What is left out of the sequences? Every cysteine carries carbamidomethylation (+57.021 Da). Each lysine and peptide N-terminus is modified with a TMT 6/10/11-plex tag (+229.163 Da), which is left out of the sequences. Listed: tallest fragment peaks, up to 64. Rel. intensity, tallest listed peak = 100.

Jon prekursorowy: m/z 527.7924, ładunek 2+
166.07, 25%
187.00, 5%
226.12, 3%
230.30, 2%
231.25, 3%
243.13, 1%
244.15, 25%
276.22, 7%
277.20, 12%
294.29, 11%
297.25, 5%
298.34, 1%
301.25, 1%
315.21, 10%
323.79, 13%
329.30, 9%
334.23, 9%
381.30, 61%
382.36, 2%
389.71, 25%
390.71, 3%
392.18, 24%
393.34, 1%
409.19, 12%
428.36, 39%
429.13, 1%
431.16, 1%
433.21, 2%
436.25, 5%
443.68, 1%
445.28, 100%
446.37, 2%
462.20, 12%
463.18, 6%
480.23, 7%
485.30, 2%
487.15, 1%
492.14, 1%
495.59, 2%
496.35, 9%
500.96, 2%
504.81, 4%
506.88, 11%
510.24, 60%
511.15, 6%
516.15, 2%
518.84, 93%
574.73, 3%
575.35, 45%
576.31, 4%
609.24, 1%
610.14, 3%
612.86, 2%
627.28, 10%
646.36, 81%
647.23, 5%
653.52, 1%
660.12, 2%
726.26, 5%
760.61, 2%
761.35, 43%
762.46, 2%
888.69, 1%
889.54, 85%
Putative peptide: VVFADQF
Confidence: very high, 99%
Modifications: only the fixed ones; Calculated mass: 1053.5698 Da; Bonds covered: 6 of 6; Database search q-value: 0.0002; Organism: Paratrimastix pyriformis; Order not fixed by the main ion series: none
Interpreted peaks:
m/z 166.07: y1
m/z 276.22: y2-H2O
m/z 277.20: y2-NH3
m/z 294.29: y2
m/z 329.30: b1
m/z 392.18: y3-NH3
m/z 393.34: y3-NH3 isotope
m/z 409.19: y3
m/z 428.36: b2
m/z 462.20: y4-H2O
m/z 480.23: y4
m/z 518.84: precursor-H2O++
m/z 575.35: b3
m/z 576.31: b3 isotope
m/z 627.28: y5
m/z 646.36: b4
m/z 647.23: b4 isotope
m/z 726.26: y6
m/z 761.35: b5
m/z 762.46: b5 isotope
m/z 889.54: b6

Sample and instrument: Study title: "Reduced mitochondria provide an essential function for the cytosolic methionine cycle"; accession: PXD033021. The sample derives from Paratrimastix pyriformis. The sample was digested using trypsin. These are CID spectra acquired on Orbitrap Fusion. Fragment tolerance: 0.5 m/z.